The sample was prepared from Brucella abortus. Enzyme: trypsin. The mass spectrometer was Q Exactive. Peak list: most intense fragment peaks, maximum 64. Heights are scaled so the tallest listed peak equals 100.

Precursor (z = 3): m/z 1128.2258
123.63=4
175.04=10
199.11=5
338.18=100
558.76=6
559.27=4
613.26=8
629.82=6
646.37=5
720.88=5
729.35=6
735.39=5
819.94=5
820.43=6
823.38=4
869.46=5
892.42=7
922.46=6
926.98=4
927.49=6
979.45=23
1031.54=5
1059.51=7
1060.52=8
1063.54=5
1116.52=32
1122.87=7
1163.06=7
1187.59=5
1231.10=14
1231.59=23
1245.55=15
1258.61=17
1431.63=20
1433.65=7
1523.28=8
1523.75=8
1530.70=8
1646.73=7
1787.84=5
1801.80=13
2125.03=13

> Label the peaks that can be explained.
199.11 = b2, 338.18 = y2, 558.76 = y8 2+, 613.26 = b6, 629.82 = b13 2+, 729.35 = y5, 819.94 = b17 2+, 823.38 = b8, 869.46 = b18 2+, 892.42 = y6, 922.46 = b9, 926.98 = b19 2+, 979.45 = y7, 1059.51 = b10, 1060.52 = b10 isotope, 1116.52 = y8, 1187.59 = b12, 1231.10 = y21 2+, 1245.55 = y9, 1258.61 = b13, 1431.63 = y10, 1530.70 = y11, 1801.80 = y14, 2125.03 = y17

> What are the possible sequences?
TPNGENPLVHGAAPILGVDVWEHSYYIDYR, firm

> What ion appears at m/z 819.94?
You are looking at b17 2+ at m/z 819.94, which corresponds to the first 17 residues (TPNGENPLVHGAAPILG), charge 2+.

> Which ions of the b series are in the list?
b2, b6, b8, b9, b10, b12, b13, b17, b18 and b19.

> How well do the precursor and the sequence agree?
Error +4.1 ppm vs. calculated m/z 1128.2212.

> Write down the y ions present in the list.
y2, y5, y6, y7, y8, y9, y10, y11, y14, y17 and y21.